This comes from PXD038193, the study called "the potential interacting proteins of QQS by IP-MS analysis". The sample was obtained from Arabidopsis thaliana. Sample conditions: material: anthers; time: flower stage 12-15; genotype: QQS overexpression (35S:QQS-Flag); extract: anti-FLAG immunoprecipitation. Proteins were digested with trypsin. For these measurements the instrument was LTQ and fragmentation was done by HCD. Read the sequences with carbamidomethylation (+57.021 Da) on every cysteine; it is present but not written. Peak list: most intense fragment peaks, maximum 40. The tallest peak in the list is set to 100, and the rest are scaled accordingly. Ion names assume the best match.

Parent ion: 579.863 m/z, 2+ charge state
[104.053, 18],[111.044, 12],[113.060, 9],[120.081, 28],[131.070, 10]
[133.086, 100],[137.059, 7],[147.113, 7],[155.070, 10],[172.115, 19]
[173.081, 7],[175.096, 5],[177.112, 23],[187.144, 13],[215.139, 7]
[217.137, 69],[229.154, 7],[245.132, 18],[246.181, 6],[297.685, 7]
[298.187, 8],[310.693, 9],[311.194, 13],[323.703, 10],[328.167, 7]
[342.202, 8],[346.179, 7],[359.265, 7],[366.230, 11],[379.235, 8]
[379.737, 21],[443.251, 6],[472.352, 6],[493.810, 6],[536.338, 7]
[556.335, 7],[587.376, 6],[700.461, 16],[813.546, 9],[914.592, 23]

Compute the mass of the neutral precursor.
Mass (neutral) 1157.711 Da, computed as (m/z − 1.00728) × 2.

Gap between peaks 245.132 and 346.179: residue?
Between the peaks lies a gap of 101.047, matching threonine (T), for which the residue mass is 101.048.

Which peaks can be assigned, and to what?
{"147.113": "y_1+ +K", "246.181": "y_2+ +V", "359.265": "y_3+ +L", "472.352": "y_4+ +I", "587.376": "y_5+ +D", "700.461": "y_6+ +L", "813.546": "y_7+ +I", "914.592": "y_8+ +T", "245.132": "b_2+ +ML", "346.179": "b_3+ +T", "229.154": "y_2-NH3+", "328.167": "b_3-H2O+", "217.137": "a_2+", "342.202": "ILD internal", "443.251": "TILD internal", "104.053": "imm M"}

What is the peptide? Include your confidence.
MLTILDILVK
Confidence: confident, 99%

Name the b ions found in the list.
b2 and b3.

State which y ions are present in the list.
y1, y2, y3, y4, y5, y6, y7 and y8.